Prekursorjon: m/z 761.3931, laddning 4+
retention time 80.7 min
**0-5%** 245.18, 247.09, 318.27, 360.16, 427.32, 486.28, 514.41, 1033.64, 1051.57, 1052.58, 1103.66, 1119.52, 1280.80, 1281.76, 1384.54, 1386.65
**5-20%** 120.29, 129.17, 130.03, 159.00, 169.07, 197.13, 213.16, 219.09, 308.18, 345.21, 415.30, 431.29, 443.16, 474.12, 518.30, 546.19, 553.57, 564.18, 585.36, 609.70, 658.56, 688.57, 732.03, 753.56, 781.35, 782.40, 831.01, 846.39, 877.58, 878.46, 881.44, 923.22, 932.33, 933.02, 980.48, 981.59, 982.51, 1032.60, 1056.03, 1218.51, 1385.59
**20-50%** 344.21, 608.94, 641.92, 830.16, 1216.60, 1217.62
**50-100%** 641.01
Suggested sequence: LKNPEWAPDFGEPVFVPSWGATVSGARK
Assignment confidence: 0.90
Modifications: none; Chemical formula: C142H208N36O39; Theoretical neutral mass: 3041.5399 Da; Precursor mass error: +1.1 ppm; Matched intensity: 34%; Cleavages seen: 12 of 27; Measured neutral mass: 3041.543 Da
Ions assigned: 120.29 is immonium F | 129.17 is y1-H2O | 159.00 is immonium W | 431.29 is y4 | 518.30 is y5 | 608.94 is y12²⁺ | 658.56 is y13²⁺ | 732.03 is y14²⁺ | 781.35 is y15²⁺ | 830.16 is y16²⁺ | 846.39 is y9 | 923.22 is y18²⁺ | 1032.60 is y10 | 1033.64 is y10 iso1 | 1051.57 is b9 | 1119.52 is y11 | 1216.60 is y12 | 1217.62 is y12 iso1 | 1384.54 is b12

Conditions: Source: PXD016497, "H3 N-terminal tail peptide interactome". The sample was obtained from Xenopus laevis. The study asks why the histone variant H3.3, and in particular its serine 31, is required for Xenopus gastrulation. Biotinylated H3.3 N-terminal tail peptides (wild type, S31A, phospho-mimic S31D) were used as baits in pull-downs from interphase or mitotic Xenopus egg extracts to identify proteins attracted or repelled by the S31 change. Sample conditions: material: egg extract; extract: biotinylated H3.3 N-terminal tail peptide pull-down, streptavidin beads. Protein cleavage by trypsin. MS instrument: Orbitrap Fusion | fragmentation: HCD. The fragment scans are low resolution (about ±0.5 m/z).